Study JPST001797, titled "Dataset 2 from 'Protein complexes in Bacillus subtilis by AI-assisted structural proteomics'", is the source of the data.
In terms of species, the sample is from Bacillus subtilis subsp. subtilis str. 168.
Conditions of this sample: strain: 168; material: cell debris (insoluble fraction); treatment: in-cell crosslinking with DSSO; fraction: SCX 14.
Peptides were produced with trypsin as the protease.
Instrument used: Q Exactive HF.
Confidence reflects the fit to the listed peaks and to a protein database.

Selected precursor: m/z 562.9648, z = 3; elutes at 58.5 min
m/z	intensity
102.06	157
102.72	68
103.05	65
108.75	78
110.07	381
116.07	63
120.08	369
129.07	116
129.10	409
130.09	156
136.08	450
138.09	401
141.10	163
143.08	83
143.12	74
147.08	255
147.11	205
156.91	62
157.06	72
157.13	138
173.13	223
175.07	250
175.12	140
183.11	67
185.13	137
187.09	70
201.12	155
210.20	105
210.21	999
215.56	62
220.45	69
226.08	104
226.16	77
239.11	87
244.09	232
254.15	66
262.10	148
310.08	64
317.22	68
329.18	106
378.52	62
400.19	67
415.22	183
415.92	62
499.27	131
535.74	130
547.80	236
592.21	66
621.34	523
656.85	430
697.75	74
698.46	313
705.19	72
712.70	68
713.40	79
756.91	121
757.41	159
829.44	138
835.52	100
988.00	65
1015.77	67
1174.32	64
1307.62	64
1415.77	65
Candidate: SSSLAFGSDHPLSLIR 99%
Molecular formula: C74H119N21O24
Error: -0.7 ppm
Intensity explained: 37%
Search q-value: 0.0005
Protein match: Uncharacterized membrane protein YndG (yndG, O31811)
Species: Bacillus subtilis
Precursor neutral mass: 1685.873 Da
Order taken from the database: G7-D9, P11-I15
What each peak is:
102.06	157	none
102.72	68	none
103.05	65	none
108.75	78	none
110.07	381	imm. H
116.07	63	none
120.08	369	imm. F
129.07	116	none
129.10	409	none
130.09	156	none
136.08	450	none
138.09	401	none
141.10	163	none
143.08	83	none
143.12	74	none
147.08	255	a2
147.11	205	none
156.91	62	none
157.06	72	b2-H2O
157.13	138	none
173.13	223	none
175.07	250	b2
175.12	140	y1
183.11	67	none
185.13	137	none
187.09	70	none
201.12	155	none
210.20	105	none
210.21	999	none
215.56	62	none
220.45	69	none
226.08	104	none
226.16	77	none
239.11	87	none
244.09	232	b3-H2O
254.15	66	none
262.10	148	b3
310.08	64	none
317.22	68	none
329.18	106	none
378.52	62	none
400.19	67	none
415.22	183	none
415.92	62	none
499.27	131	none
535.74	130	none
547.80	236	y10 2+
592.21	66	none
621.34	523	y11 2+
656.85	430	y12 2+
697.75	74	none
698.46	313	y6
705.19	72	none
712.70	68	none
713.40	79	y13 2+
756.91	121	y14 2+
757.41	159	y14 2+ 13C
829.44	138	none
835.52	100	y7
988.00	65	none
1015.77	67	none
1174.32	64	none
1307.62	64	none
1415.77	65	none